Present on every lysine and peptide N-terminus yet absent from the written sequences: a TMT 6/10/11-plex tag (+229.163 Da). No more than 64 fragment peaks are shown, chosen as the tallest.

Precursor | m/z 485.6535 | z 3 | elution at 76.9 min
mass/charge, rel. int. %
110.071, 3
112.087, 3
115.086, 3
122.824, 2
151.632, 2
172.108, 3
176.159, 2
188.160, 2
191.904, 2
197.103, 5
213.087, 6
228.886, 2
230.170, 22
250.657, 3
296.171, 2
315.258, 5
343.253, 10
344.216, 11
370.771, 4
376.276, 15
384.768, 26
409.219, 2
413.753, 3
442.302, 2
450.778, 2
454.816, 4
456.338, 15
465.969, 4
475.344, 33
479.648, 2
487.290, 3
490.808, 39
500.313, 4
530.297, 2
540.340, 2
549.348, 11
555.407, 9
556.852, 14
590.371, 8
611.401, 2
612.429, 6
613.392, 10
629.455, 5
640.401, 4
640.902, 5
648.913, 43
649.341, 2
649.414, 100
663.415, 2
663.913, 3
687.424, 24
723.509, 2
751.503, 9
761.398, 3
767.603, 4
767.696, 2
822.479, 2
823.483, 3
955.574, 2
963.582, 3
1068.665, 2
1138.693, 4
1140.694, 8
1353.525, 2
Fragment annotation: 490.808 b7++, 475.344 y2, 384.768 b5++, 687.424 y4, 230.170 intact tag, 376.276 y1, 456.338 b2, 556.852 y8++, 344.216 y4++, 343.253 b1, 555.407 b3, 751.503 b5-NH3, 590.371 y3, 612.429 b4, 213.087 PD internal, 315.258 a1, 500.313 y7++, 112.087 Imm-R-NH3, 963.582 b7-NH3, 413.753 y5-NH3++, 540.340 b8++, 450.778 y6++, 479.648 precursor-H2O+++
What it could be:
  ILVGRPDVK [very strong, 99%]
Mods: only the fixed ones | Monoisotopic mass: 1453.9386 Da | Error: +0.0 ppm | Matched intensity: 49% | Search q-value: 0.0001 | Source protein: ATP-dependent zinc metalloprotease FtsH (ftsH, A0A179XEP5) | Residues: 354-362 | Observed mass: 1453.939 Da

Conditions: The sample was sourced from Lacticaseibacillus rhamnosus. Cleaved with trypsin. Fragmentation: HCD.